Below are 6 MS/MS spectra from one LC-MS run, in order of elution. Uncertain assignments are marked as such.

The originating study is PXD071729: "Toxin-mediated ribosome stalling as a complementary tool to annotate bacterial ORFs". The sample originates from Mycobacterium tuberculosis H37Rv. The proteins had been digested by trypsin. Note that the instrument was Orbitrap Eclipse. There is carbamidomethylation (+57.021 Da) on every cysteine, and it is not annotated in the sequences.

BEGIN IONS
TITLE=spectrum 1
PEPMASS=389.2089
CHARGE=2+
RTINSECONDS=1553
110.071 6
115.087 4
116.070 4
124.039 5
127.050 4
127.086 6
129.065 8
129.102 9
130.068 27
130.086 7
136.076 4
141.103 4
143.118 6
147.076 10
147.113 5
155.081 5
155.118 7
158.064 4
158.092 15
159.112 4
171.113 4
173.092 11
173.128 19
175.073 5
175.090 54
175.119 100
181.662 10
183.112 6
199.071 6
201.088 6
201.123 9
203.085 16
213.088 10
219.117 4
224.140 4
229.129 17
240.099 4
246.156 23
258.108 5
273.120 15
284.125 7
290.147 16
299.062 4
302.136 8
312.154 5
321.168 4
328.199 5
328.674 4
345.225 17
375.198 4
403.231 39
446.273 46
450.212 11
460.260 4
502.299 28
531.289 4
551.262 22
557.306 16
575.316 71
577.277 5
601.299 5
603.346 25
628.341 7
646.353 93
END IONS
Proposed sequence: SSTVIDR [85%]
Modifications: none
Monoisotopic mass: 776.4028 Da
Share of listed intensity explained: 28%
Species: Mycobacterium tuberculosis
What each peak is:
m/z 175.119: y_1
m/z 403.231: y_3
m/z 502.299: y_4
m/z 603.346: y_5
m/z 290.147: y_2
m/z 273.120: y_2-NH3
m/z 158.092: y_1-NH3
m/z 147.076: a_2
m/z 258.108: b_3-H2O
m/z 175.073: b_2

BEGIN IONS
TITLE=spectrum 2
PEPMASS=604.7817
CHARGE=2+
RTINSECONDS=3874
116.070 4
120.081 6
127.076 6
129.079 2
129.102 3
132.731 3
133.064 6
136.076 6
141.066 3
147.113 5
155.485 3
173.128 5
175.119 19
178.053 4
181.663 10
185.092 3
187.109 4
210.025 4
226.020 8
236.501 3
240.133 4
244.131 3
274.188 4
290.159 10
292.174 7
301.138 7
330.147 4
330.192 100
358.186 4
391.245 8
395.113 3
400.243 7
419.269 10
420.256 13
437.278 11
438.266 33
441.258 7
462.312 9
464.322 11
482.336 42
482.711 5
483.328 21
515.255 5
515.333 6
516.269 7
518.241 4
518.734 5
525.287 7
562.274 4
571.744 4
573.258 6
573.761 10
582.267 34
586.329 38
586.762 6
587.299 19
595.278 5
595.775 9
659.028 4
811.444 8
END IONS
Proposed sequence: unknown

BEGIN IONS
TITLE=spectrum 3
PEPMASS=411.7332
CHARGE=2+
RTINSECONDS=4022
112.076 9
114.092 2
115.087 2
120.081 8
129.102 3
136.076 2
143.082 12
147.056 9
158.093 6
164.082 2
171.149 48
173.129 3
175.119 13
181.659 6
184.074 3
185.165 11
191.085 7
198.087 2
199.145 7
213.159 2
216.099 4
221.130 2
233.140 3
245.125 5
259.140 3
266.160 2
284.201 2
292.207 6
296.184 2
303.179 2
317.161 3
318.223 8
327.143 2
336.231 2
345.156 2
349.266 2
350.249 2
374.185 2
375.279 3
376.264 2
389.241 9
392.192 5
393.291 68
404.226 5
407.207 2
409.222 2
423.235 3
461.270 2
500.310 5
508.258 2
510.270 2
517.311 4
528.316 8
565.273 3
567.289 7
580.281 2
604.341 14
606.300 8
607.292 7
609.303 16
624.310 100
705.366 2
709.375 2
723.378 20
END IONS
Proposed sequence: none found
Seems to contain ions of: VVGGTFSR (2+, m/z 411.73): y_1 175.119, b_2 199.145, y_3 409.222, y_4 510.270, y_5 567.289, y_6 624.310, y_7 723.378

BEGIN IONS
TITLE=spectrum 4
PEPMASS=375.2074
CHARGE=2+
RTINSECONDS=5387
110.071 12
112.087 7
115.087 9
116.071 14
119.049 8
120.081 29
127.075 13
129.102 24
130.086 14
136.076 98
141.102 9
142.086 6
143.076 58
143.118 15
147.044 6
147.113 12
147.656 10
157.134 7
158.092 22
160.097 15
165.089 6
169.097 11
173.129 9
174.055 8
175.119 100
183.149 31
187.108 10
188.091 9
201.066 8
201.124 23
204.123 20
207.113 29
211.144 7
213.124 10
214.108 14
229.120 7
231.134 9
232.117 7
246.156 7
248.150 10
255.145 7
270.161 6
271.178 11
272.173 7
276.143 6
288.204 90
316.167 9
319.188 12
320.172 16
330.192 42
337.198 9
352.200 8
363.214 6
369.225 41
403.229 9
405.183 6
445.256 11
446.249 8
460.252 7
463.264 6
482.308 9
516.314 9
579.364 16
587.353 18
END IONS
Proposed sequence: unknown

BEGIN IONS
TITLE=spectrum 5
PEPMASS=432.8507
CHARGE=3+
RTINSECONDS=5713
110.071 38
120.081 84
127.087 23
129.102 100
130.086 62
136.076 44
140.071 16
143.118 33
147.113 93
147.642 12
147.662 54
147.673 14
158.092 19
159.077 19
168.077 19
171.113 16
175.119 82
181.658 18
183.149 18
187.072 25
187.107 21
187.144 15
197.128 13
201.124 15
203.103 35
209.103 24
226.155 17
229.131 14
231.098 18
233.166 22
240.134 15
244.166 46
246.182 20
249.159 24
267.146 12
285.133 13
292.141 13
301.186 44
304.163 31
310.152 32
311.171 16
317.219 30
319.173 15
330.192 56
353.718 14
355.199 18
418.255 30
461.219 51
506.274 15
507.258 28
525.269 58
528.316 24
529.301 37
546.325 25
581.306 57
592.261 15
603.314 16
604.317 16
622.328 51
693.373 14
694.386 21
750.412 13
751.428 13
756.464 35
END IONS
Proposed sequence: unassigned

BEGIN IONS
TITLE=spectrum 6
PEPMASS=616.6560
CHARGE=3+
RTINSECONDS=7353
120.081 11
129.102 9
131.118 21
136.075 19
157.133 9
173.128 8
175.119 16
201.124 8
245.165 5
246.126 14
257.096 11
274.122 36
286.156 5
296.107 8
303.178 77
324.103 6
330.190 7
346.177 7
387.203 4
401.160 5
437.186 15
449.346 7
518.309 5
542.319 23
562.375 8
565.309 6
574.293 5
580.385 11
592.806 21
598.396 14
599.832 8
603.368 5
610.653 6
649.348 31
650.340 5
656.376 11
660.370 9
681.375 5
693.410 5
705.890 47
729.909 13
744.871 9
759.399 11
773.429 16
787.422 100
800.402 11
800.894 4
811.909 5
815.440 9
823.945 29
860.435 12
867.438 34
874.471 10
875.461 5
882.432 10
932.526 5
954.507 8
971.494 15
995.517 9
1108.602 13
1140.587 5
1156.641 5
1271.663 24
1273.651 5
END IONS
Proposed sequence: LCYLIGRPDLVEDQR picked at isotope +1 [90%]
Modifications: only the fixed ones
Monoisotopic mass: 1845.9407 Da
Share of listed intensity explained: 48%
What each peak is:
m/z 787.422: y_13++
m/z 303.178: y_2
m/z 705.890: y_12++
m/z 274.122: b_2
m/z 867.438: y_14++
m/z 649.348: y_11++
m/z 592.806: y_10++
m/z 136.075: imm. Y
m/z 175.119: y_1
m/z 437.186: b_3
m/z 246.126: a_2
m/z 759.399: y_6
m/z 296.107: internal CY-CO
m/z 324.103: internal CY